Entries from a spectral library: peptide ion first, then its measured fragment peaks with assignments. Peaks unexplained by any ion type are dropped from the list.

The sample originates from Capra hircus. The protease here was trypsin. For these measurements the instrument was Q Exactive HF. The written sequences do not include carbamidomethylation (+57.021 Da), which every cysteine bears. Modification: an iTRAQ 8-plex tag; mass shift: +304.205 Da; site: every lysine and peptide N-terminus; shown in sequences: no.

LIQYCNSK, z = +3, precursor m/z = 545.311
101.071|289 imm Q
133.043|249 imm C(cam)
136.076|661 imm Y
242.151|37 int. IQ
390.296|112 a1
418.293|999 b1
451.314|171 y1
503.381|60 a2
531.377|420 b2
538.347|169 y2
631.444|47 a3
635.364|58 y3-NH3
652.390|100 y3
659.436|291 b3
812.419|44 y4
Chance of being right: 99%

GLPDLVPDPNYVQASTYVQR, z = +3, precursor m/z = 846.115
101.071|144 imm Q
136.076|505 imm Y
175.119|419 y1
185.092|227 int. PD-CO
212.103|663 int. PN
213.086|284 int. PD
305.210|158 intact tag
362.232|444 b1
375.166|295 int. PNY
447.319|291 a2
475.314|999 b2
687.393|653 b4
753.393|342 y6
800.487|598 b5
824.420|341 y7
871.553|142 a6
899.547|476 b6
952.487|501 y8
1051.563|291 y9
1111.628|181 b8
1214.619|176 y10
Chance of being right: 99%

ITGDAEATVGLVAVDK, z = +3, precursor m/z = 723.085
102.055|375 imm E
143.118|201 int. GL-CO
171.113|246 int. GL
270.181|173 int. VGL
305.209|328 intact tag
418.294|776 b1
451.313|823 y1
519.337|237 b2
566.341|708 y2
665.408|610 y3
691.386|742 b4
736.447|658 y4
762.430|613 b5
835.519|273 y5
891.468|999 b6
962.499|746 b7
1045.545|911 b8-H2O
1063.556|502 b8
1219.646|607 b10
Chance of being right: 99%

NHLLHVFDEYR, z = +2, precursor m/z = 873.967
110.071|871 imm H
175.120|637 y1
237.136|323 int. HV
251.150|371 int. HL
305.210|270 intact tag
338.183|666 y2
364.235|217 int. HLL
419.252|999 b1
467.227|699 y3
528.319|552 a2
556.313|687 b2
640.857|243 b8 2+
669.393|312 b3
782.479|326 b4
865.440|284 precursor-NH3 2+
1078.525|481 y8
1191.618|303 y9
1328.675|569 y10
Chance of being right: 99%